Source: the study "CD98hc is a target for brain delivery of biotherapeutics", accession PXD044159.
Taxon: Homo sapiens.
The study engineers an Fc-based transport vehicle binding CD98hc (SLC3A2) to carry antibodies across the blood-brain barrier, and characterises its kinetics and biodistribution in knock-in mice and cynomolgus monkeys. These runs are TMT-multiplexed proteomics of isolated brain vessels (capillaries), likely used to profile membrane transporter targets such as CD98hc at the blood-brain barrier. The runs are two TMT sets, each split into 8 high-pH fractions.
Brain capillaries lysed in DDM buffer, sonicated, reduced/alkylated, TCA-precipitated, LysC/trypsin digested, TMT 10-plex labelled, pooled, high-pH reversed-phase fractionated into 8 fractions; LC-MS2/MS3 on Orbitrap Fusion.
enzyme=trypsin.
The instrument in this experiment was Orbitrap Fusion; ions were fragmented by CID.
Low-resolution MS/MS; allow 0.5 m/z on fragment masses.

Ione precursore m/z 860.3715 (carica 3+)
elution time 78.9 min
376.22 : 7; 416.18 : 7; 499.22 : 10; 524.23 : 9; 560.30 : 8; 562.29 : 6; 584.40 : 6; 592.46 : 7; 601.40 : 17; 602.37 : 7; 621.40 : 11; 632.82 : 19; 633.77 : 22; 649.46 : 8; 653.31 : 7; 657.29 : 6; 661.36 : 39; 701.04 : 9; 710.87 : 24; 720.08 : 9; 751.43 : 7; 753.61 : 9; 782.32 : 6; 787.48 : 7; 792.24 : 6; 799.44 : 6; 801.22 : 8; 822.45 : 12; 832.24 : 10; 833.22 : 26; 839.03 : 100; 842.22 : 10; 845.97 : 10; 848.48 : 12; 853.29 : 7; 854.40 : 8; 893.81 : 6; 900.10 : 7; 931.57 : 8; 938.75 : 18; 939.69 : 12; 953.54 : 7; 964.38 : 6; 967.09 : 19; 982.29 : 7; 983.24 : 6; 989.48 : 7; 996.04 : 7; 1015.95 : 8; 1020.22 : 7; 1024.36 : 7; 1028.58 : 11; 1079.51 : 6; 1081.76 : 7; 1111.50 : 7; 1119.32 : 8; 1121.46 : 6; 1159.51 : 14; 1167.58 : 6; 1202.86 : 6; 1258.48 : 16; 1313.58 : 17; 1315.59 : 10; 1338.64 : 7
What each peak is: 524.23: y3, 653.31: y4, 782.32: y5, 853.29: y6, 982.29: y7, 1119.32: y8, 560.30: y8²⁺, 633.77: y9²⁺, 751.43: b4, 822.45: b5, 953.54: b6, 1024.36: b7, 1111.50: b8, 1313.58: b10, 657.29: b10²⁺, 799.44: b12²⁺, 1028.58: b16²⁺, 1121.46: b17²⁺, 854.40: prec-H2O³⁺
Match: [TMT6plex]-TQYEAMASSN[Deamidated]M[Oxidation]HEAEEWYR
Confidence in the match: confident
Error: -0.6 ppm; Explained intensity: 23%; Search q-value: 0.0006; Protein's organism: Homo sapiens; Precursor neutral mass: 2578.093 Da; Order taken from the database: T1-E4, S9-N10, Y18-R19